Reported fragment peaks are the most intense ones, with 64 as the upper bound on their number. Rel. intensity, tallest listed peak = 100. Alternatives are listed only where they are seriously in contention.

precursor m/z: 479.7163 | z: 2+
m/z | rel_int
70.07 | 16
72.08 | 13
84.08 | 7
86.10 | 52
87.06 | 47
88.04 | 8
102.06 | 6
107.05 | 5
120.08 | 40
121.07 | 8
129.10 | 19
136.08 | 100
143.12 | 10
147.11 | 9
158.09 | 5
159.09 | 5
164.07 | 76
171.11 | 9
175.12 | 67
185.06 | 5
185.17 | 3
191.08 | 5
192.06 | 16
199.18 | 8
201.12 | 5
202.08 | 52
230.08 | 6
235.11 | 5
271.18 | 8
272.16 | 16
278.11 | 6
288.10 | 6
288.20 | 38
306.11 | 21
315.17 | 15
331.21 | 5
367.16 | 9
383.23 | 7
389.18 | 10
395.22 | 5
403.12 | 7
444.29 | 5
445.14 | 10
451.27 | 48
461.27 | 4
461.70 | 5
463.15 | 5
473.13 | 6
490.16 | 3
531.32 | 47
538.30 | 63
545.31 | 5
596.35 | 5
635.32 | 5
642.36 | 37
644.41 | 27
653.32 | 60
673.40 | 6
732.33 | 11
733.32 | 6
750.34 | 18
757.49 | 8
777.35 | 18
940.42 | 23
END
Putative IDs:
* [Formyl]-YNDSYLR: 90%
Modifications: formylation on the N-terminus | Elemental formula: C42H59N11O15 | Share of listed intensity explained: 60% | Cleavages seen: 6 of 6 | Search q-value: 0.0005 | Neutral mass: 957.418 Da | Order not fixed by the main ion series: none
Matched peaks:
* 136.08 = immonium Y
* 164.07 = a1
* 175.12 = y1
* 538.30 = y4
* 653.32 = y5
* 86.10 = immonium L/I
* 202.08 = internal-ND-CO
* 451.27 = y3
* 87.06 = immonium N
* 288.20 = y2
* 306.11 = b2
* 750.34 = y6-NH3
* 192.06 = b1
* 271.18 = y2-NH3
* 88.04 = immonium D
* 403.12 = b3-H2O
* 230.08 = internal-ND
* 278.11 = a2
* 288.10 = b2-H2O
* 158.09 = y1-NH3
* 635.32 = y5-H2O
* 490.16 = b4-H2O

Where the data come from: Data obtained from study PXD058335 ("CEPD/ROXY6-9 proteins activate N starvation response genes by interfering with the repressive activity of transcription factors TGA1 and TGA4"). Source species: Arabidopsis thaliana. Conditions of this sample: strain: Col-0; material: root; treatment: biotin 150 µM, 1 h; extract: streptavidin pull-down of biotinylated proteins. The peptides come from proteins digested with trypsin. Spectrometer: Q Exactive HF. Processing: isotope clusters collapsed and converted to charge 1; other peaks left as measured.